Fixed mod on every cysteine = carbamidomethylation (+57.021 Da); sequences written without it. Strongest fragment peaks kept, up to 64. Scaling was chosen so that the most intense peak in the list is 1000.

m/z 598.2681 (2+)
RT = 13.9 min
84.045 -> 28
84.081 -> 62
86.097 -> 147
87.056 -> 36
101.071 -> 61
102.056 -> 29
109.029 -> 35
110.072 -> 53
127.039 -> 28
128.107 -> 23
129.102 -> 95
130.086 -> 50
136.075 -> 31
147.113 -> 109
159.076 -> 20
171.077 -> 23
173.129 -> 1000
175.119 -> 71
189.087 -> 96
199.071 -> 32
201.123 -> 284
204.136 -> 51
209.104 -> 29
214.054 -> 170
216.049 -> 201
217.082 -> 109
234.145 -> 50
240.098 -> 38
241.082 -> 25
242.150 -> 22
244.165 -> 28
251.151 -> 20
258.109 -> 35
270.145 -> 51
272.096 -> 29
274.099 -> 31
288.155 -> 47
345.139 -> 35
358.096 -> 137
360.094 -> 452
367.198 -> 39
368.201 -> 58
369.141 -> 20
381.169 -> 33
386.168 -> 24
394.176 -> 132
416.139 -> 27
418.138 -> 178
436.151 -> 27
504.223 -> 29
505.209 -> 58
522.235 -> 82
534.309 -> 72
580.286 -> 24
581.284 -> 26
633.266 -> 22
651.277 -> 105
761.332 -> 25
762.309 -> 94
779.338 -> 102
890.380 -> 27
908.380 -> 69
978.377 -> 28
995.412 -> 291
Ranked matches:
1. SLSEQEQCSK | 0.99
Modifications: only the fixed ones; Backbone bonds with an ion: 8 of 9; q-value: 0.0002; Measured neutral mass: 1194.522 Da
Identified fragments:
Imm-E-H2O 84.045
Imm-K-NH3 84.081
Imm-L/I 86.097
Imm-Q 101.071
Imm-E 102.056
y(1)-H2O 129.102
y(1)-NH3 130.086
y(1) 147.113
a(2) 173.129
int. SE-CO 189.087
int. SE-H2O 199.071
b(2) 201.123
int. SE 217.082
y(2) 234.145
int. EQ-H2O 240.098
int. EQ 258.109
b(3)-H2O 270.145
b(3) 288.155
int. SEQ 345.139
y(6)-H2O²⁺ 381.169
int. QEQ 386.168
y(3) 394.176
int. EQC 418.138
y(4)-H2O 504.223
y(4)-NH3 505.209
y(4) 522.235
y(5)-H2O 633.266
y(5) 651.277
y(6)-H2O 761.332
y(6)-NH3 762.309
y(6) 779.338
y(7) 908.380
y(8)-NH3 978.377
y(8) 995.412

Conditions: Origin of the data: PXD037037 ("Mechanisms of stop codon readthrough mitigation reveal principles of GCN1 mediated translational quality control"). Species in the dataset: Caenorhabditis elegans and Homo sapiens. Worm lysates were used for GFP-Trap or UV-crosslinked biotinylated-probe mRNA pull-down. Bound proteins were digested on-bead with the iST kit (trypsin) and measured label-free on a Q Exactive HF. The proteins were cleaved with trypsin. Tandem mass spectra were obtained on Q Exactive HF by means of HCD fragmentation.